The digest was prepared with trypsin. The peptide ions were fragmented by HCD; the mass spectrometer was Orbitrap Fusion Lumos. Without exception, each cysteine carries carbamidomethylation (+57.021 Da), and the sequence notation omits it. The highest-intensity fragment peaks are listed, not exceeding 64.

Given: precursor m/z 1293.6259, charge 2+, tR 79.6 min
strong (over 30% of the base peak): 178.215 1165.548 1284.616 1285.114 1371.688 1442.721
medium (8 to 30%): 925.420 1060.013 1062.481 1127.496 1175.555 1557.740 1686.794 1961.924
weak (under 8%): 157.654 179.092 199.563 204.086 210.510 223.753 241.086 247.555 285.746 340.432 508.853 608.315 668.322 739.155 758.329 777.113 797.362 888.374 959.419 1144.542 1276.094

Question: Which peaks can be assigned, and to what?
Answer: y6 at 668.32, y7 at 797.36, y8 at 925.42, y9 at 1062.48, b10-NH3 at 1127.50, y21²⁺ at 1165.55, y10 at 1175.56, parent-H2O²⁺ at 1284.62, parent-NH3²⁺ at 1285.11, y12 at 1371.69, y13 at 1442.72, y14 at 1557.74, y15 at 1686.79, y17 at 1961.92

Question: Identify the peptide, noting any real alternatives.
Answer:
1. QKPDGVFQEDAPVIHQEMTGGFR | 99%

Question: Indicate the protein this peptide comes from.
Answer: Complement C3 (C3, H9EXI6), residues 1112 to 1134 (other genes whose proteins hold it: 1).

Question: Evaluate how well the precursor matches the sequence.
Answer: m/z (calc) = 1293.6239; error = +1.5 ppm.